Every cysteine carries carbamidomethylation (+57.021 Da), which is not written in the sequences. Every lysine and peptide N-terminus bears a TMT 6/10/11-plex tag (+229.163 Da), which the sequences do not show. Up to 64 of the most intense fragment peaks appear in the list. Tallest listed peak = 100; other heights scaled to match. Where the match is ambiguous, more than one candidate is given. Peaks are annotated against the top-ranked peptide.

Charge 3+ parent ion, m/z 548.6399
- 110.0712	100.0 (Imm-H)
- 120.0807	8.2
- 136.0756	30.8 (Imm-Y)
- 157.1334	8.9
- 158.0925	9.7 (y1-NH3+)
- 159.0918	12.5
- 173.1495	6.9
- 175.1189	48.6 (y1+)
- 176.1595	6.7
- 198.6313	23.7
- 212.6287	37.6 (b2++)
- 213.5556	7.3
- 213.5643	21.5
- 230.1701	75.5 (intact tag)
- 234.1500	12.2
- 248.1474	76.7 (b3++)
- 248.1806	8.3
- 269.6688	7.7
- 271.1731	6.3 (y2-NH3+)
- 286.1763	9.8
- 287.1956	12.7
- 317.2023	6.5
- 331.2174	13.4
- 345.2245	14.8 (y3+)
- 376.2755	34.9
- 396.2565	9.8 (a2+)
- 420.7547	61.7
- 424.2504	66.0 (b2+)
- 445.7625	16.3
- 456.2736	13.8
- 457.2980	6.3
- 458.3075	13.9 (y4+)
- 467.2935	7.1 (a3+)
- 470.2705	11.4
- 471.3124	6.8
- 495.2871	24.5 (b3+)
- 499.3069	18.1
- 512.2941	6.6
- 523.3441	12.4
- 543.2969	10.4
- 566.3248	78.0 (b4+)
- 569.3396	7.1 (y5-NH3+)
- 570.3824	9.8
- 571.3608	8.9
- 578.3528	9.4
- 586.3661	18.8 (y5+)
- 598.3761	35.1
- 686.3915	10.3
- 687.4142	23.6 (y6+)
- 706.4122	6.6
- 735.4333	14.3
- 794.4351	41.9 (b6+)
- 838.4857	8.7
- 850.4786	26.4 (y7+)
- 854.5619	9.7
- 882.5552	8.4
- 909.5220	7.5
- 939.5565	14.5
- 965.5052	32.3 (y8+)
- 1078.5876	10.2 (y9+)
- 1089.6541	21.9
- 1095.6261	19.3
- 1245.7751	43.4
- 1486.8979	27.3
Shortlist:
#1 GHAAIDYTQLGLR - 99%
Formula: C70[13C]4H119N20[15N]O21
Calculated mass: 1642.8994 Da
Share of listed intensity explained: 55%
Taxon: Homo sapiens
Observed mass: 1642.898 Da

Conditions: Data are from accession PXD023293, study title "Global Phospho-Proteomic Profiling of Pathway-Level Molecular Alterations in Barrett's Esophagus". Species sampled: Homo sapiens. The sample: material: esophageal biopsy; multiplexed: Barrett's esophagus, paired adjacent normal and non-Barrett's control biopsies. Proteolytic enzyme: trypsin. These spectra were measured on Q Exactive HF-X. Where isotope peaks gave a fragment's charge, it was converted to its singly charged m/z.